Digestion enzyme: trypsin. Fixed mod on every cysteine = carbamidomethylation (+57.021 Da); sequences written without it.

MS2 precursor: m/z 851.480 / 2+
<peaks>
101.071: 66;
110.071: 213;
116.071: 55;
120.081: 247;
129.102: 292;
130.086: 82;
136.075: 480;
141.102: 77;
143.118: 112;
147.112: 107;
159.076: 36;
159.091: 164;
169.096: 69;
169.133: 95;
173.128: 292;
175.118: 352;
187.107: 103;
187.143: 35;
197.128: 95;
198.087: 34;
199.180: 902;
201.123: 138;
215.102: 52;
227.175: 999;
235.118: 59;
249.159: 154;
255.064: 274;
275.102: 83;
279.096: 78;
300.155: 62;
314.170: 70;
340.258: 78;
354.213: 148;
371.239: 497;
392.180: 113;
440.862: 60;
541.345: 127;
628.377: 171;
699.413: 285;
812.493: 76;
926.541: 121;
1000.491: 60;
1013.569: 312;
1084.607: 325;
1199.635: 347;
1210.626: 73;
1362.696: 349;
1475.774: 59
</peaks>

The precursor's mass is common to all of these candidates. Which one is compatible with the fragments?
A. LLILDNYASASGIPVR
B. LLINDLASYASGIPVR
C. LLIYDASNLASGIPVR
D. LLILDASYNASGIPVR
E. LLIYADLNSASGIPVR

Option: C; peptide: LLIYDASNLASGIPVR.

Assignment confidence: confident
Fragment ions:
227.175: b2
199.180: a2
371.239: y3
136.075: imm Y
175.118: y1
1362.696: y13
1199.635: y12
1084.607: y11
1013.569: y10
699.413: y7
628.377: y6
354.213: y3-NH3
541.345: y5
926.541: y9
392.180: internal IYD
169.133: internal PV-CO
197.128: internal PV
340.258: b3
279.096: internal YD
812.493: y8
1475.774: y14
159.076: internal AS